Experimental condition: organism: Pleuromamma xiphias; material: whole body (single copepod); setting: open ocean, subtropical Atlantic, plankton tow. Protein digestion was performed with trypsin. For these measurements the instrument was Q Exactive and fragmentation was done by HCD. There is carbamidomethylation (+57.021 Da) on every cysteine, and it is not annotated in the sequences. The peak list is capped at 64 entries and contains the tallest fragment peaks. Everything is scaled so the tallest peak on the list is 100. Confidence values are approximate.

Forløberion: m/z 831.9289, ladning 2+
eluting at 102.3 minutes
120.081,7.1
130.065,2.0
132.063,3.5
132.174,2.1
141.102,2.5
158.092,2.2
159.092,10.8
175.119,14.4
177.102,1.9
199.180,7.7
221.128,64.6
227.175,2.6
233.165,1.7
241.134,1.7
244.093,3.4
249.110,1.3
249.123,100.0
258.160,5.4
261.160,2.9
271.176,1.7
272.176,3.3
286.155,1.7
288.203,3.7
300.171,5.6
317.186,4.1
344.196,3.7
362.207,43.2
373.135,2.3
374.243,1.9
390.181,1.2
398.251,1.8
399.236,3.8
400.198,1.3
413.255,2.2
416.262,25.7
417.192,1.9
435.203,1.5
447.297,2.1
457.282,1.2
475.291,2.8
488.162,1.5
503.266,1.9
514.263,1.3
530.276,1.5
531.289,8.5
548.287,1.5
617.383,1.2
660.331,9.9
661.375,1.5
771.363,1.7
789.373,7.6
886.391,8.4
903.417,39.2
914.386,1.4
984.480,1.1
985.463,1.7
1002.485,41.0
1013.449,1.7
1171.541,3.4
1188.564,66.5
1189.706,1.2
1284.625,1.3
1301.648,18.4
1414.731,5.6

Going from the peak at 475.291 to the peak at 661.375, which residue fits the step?
Spacing 186.084 -> tryptophan (W), residue mass 186.079.

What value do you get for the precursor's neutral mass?
1661.843 Da, from (m/z − 1.00728) × 2.

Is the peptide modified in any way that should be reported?
No, nothing to report.

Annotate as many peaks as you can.
175.119 → y1+ +R
288.203 → y2+ +L
416.262 → y3+ +Q
531.289 → y4+ +D
660.331 → y5+ +E
789.373 → y6+ +E
903.417 → y7+ +N
1002.485 → y8+ +V
1188.564 → y9+ +W
1301.648 → y10+ +I
1414.731 → y11+ +L
249.123 → b2+ +TF
362.207 → b3+ +L
475.291 → b4+ +I
661.375 → b5+ +W
158.092 → y1-NH3+
271.176 → y2-NH3+
398.251 → y3-H2O+
399.236 → y3-NH3+
514.263 → y4-NH3+
771.363 → y6-H2O+
886.391 → y7-NH3+
984.480 → y8-H2O+
985.463 → y8-NH3+
1171.541 → y9-NH3+
1284.625 → y10-NH3+
344.196 → b3-H2O+
457.282 → b4-H2O+
221.128 → a2+
447.297 → a4+
199.180 → int(LI-CO)
227.175 → int(LI)
233.165 → int(FL-CO)
244.093 → int(NE)
258.160 → int(WV-CO)
261.160 → int(FL)
272.176 → int(IW-CO)
286.155 → int(WV)
300.171 → int(IW)
373.135 → int(NEE)
374.243 → int(FLI)
400.198 → int(WVN)
413.255 → int(LIW)
488.162 → int(NEED)
120.081 → imm F
159.092 → imm W

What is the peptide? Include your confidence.
TFLIWVNEEDQLR, probability 99%

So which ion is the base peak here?
The peak at m/z 249.123 comes from b2+, that is, the first 2 residues (TF), charge 1+.